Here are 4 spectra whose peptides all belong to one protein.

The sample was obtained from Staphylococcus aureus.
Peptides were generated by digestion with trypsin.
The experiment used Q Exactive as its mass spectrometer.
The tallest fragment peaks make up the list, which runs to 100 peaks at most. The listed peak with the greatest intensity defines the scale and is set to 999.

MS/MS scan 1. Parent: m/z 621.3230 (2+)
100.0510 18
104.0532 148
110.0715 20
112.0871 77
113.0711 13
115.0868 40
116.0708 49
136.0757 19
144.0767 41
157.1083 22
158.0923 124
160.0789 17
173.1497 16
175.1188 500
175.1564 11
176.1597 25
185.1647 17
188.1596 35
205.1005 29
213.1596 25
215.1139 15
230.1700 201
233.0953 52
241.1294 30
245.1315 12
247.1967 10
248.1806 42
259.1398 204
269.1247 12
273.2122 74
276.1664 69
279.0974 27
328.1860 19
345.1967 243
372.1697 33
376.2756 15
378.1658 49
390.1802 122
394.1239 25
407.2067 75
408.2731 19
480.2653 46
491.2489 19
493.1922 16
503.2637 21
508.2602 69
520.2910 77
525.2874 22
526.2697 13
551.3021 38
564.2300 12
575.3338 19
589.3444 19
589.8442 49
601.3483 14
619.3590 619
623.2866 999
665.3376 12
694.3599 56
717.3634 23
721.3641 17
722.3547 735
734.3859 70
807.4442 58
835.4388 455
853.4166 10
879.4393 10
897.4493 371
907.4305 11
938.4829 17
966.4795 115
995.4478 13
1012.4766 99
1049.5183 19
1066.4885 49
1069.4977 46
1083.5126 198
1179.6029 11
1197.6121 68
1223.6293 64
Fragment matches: y1 +R at 175.1188; y2 +T at 276.1664; y3 +M at 407.2067; y4 +I at 520.2910; y5 +V at 619.3590; y6 +D at 734.3859; y7 +Y at 897.4493; b1 +[+229.1629]-D at 345.1967; b2 +Y at 508.2602; b3 +D at 623.2866; b4 +V at 722.3547; b5 +I at 835.4388; b6 +M at 966.4795; y1-18 at 157.1083; y1-17 at 158.0923; y2-17 at 259.1398; y3-17 at 390.1802; y4-17 at 503.2637; y5-18 at 601.3483; y6-17 at 717.3634; y7-18 at 879.4393; b7-18 at 1049.5183; a2 at 480.2653; a4 at 694.3599; a5 at 807.4442; a6 at 938.4829; internal-VI-28 at 185.1647; internal-MT-28 at 205.1005; internal-VI at 213.1596; internal-MT at 233.0953; internal-IM at 245.1315; internal-YD at 279.0974; internal-DVI at 328.1860; internal-YDV at 378.1658; internal-YDVI at 491.2489; M immonium at 104.0532; R-17 immonium at 112.0871; Y immonium at 136.0757; whole tag at 230.1700
Matches:
* [+229.1629]-DYDVIMTR: confident

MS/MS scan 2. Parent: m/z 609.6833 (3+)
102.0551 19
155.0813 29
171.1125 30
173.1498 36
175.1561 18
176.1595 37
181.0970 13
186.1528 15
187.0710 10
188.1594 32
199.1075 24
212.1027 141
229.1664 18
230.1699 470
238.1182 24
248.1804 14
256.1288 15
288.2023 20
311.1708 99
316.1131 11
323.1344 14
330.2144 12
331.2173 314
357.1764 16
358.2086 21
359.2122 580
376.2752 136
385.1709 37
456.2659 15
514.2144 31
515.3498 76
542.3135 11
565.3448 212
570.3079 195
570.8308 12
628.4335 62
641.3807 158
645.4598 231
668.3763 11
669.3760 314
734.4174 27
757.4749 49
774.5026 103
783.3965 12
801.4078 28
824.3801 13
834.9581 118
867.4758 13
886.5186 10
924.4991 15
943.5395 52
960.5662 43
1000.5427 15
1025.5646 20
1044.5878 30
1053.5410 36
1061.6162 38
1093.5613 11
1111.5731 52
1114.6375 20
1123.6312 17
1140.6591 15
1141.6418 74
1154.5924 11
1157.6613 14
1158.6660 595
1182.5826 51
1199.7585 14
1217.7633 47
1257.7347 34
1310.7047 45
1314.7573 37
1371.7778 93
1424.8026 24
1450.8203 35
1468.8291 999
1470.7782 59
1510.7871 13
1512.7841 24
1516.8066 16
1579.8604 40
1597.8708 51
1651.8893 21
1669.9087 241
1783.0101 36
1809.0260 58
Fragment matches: y1 +K[+229.1629] at 376.2752; y3 +IR at 645.4598; y4 +E at 774.5026; y6 +GE at 960.5662; y7 +T at 1061.6162; y8 +P at 1158.6660; y9 +V at 1257.7347; y10 +G at 1314.7573; y11 +G at 1371.7778; y12 +P at 1468.8291; b1 +[+229.1629]-E at 359.2122; b2 +P at 456.2659; b4 +GG at 570.3079; b5 +V at 669.3760; b7 +PT at 867.4758; b8 +G at 924.4991; b9 +E at 1053.5410; b10 +E at 1182.5826; y2-17 at 515.3498; y3-17 at 628.4335; y4-17 at 757.4749; y5-17 at 886.5186; y6-17 at 943.5395; y7-17 at 1044.5878; y8-18 at 1140.6591; y8-17 at 1141.6418; y8-18^2+ at 570.8308; y12-18 at 1450.8203; a1 at 331.2173; a4 at 542.3135; a5 at 641.3807; a10 at 1154.5924; internal-PG at 155.0813; internal-PT-28 at 171.1125; internal-PT-18 at 181.0970; internal-GE at 187.0710; internal-PT at 199.1075; internal-PGG at 212.1027; internal-PTG-18 at 238.1182; internal-PTG at 256.1288; internal-PGGV at 311.1708; internal-GEE at 316.1131; internal-PTGE at 385.1709; internal-PTGEE at 514.2144; E immonium at 102.0551; whole tag at 230.1699
Matches:
* [+229.1629]-EPGGVPTGEEIRK[+229.1629]: confident

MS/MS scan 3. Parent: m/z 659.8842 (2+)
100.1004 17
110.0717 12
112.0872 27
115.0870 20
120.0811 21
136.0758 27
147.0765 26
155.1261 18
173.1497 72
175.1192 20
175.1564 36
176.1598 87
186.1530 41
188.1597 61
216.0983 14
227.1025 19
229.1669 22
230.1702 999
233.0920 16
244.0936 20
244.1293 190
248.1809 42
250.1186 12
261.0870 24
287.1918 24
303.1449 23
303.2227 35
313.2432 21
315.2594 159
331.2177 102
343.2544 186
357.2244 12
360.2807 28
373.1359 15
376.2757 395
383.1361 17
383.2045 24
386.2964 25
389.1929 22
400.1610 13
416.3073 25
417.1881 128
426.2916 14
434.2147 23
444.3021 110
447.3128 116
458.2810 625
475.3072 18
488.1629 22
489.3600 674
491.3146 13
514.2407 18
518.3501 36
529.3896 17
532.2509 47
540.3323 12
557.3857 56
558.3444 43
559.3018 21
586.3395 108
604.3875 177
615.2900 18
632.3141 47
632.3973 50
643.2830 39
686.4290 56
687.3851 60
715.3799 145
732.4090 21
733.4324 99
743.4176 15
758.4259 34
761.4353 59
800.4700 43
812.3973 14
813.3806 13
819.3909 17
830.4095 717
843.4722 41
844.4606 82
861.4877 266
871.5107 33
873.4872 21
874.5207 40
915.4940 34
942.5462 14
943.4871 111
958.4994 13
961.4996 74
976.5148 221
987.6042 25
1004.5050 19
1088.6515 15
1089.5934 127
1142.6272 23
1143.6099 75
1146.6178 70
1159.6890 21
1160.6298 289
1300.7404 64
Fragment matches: y1 +K[+229.1629] at 376.2757; y2 +L at 489.3600; y3 +D at 604.3875; y4 +E at 733.4324; y5 +Q at 861.4877; y6 +D at 976.5148; b1 +[+229.1629]-L at 343.2544; b2 +D at 458.2810; b3 +Q at 586.3395; b4 +E at 715.3799; b5 +D at 830.4095; b6 +L at 943.4871; y5-18 at 843.4722; y5-17 at 844.4606; y6-18 at 958.4994; b5-18 at 812.3973; b5-17 at 813.3806; a1 at 315.2594; a3 at 558.3444; a4 at 687.3851; a6 at 915.4940; internal-DQ-28 at 216.0983; internal-DQ at 244.0936; internal-DQE at 373.1359; internal-DQED at 488.1629; whole tag at 230.1702
Matches:
* [+229.1629]-LDQEDLK[+229.1629]: confident

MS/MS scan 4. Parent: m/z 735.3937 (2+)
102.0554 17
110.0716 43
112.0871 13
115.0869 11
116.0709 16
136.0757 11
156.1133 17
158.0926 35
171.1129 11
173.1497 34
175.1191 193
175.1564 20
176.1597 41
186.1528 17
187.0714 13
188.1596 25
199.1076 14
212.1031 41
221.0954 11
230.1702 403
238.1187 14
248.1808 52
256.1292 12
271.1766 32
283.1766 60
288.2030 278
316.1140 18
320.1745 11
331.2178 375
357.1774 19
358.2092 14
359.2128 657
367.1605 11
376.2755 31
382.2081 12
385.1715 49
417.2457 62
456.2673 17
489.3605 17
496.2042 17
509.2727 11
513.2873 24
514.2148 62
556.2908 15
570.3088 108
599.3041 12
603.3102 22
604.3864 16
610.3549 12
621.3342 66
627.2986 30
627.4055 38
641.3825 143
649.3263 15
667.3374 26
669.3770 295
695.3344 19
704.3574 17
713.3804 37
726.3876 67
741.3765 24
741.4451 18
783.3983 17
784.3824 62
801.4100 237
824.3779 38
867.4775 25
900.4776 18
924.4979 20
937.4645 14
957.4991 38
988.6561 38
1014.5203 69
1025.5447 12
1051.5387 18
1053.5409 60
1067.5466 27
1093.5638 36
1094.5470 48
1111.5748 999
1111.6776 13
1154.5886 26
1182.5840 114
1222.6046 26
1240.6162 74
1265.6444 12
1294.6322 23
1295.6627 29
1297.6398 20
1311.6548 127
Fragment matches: y1 +R at 175.1191; y2 +I at 288.2030; y3 +E at 417.2457; y5 +GE at 603.3102; y6 +T at 704.3574; y7 +P at 801.4100; y8 +V at 900.4776; y9 +G at 957.4991; y10 +G at 1014.5203; y11 +P at 1111.5748; y11^2+ at 556.2908; b1 +[+229.1629]-E at 359.2128; b2 +P at 456.2673; b3 +G at 513.2873; b4 +G at 570.3088; b5 +V at 669.3770; b7 +PT at 867.4775; b8 +G at 924.4979; b9 +E at 1053.5409; b10 +E at 1182.5840; b11 +I at 1295.6627; y1-17 at 158.0926; y2-17 at 271.1766; y7-18 at 783.3983; y7-17 at 784.3824; y11-18 at 1093.5638; y11-17 at 1094.5470; a1 at 331.2178; a5 at 641.3825; a9 at 1025.5447; a10 at 1154.5886; p-18^2+ at 726.3876; internal-PT-28 at 171.1129; internal-GE at 187.0714; internal-PT at 199.1076; internal-PGG at 212.1031; internal-PTG-18 at 238.1187; internal-PTG at 256.1292; internal-GEE at 316.1140; internal-PTGE at 385.1715; internal-PGGVPT at 509.2727; internal-PTGEE at 514.2148; internal-PTGEEI at 627.2986; E immonium at 102.0554; R-17 immonium at 112.0871; whole tag at 230.1702
Matches:
* [+229.1629]-EPGGVPTGEEIR: confident

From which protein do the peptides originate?
Thymidylate kinase (tmk, P65248).

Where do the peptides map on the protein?
DYDVIMTR (29-36), EPGGVPTGEEIR (37-48), EPGGVPTGEEIRK (37-49), LDQEDLK (152-158).

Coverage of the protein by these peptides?
The covered part amounts to 28 of 205 residues (14%).